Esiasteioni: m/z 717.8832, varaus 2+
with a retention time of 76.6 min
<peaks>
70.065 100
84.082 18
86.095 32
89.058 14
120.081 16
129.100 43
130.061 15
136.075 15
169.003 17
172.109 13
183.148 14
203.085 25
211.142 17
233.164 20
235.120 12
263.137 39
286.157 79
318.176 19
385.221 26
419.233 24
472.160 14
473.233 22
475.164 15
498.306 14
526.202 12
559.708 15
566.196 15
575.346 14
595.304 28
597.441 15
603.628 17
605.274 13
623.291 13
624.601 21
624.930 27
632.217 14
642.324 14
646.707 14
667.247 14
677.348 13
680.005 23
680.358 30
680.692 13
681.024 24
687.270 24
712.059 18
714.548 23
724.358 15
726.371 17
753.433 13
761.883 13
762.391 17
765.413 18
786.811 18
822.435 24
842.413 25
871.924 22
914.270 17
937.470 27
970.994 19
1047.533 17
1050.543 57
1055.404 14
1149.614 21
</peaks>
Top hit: VWVLDGGLPHWR [0.99]
Formula: C69H99N19O15 | Calculated monoisotopic mass: 1433.7568 Da | Share of listed intensity explained: 31% | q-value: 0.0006
Fragment assignments: immonium P = 70.065 | b2 = 286.157 | y9 = 1050.543 | immonium L/I = 86.095 | y4 = 595.304 | y8 = 937.470 | b3 = 385.221 | y7 = 822.435 | y10 = 1149.614 | y6 = 765.413 | b4 = 498.306

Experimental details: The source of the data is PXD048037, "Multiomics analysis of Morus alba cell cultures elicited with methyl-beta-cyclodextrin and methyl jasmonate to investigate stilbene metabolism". The sample was sourced from Morus alba. Recorded for this sample: material: suspension culture cells; extract: total protein, phenol extraction, tryptic digest; time: 48 h. Protein cleavage by trypsin. Note that the data were acquired on 6550 iFunnel Q-TOF LC/MS with CID fragmentation.